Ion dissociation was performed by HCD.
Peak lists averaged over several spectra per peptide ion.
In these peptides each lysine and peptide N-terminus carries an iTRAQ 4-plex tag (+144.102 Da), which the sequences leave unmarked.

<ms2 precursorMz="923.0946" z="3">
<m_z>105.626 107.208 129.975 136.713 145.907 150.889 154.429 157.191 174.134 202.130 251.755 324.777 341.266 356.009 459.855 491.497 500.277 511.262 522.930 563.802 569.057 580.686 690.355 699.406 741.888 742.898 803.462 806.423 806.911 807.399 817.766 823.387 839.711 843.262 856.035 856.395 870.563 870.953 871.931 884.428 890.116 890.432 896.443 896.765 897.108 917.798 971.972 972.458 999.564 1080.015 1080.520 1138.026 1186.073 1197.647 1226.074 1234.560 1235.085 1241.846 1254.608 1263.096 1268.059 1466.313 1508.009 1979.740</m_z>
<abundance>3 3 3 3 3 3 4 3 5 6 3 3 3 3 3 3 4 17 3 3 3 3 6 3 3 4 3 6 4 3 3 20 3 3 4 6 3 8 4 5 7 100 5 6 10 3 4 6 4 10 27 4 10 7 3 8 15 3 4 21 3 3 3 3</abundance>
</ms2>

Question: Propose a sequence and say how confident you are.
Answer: GPPDFS(ph)SDEEREPTPVLGSGASVGR
Reliability: 90%
Next best: GPPDFSS(ph)DEEREPTPVLGSGASVGR (prob. 5%)

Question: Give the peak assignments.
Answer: a1 = 174.134, b1 = 202.130, y11²⁺ = 500.277, b4 = 511.262, y8 = 690.355, y15²⁺ = 741.888, y9 = 803.462, y16²⁺ = 806.423, y16²⁺+i = 806.911, y17²⁺ = 870.953, b15-H3PO4²⁺ = 884.428, p-H3PO4³⁺ = 890.432, y19²⁺ = 971.972, y19²⁺+i = 972.458, y11 = 999.564, y21-H3PO4²⁺ = 1080.015, y23-H3PO4²⁺ = 1186.073, y13 = 1197.647, y23-H2O²⁺ = 1226.074, y24-H3PO4²⁺ = 1234.560, y23²⁺ = 1235.085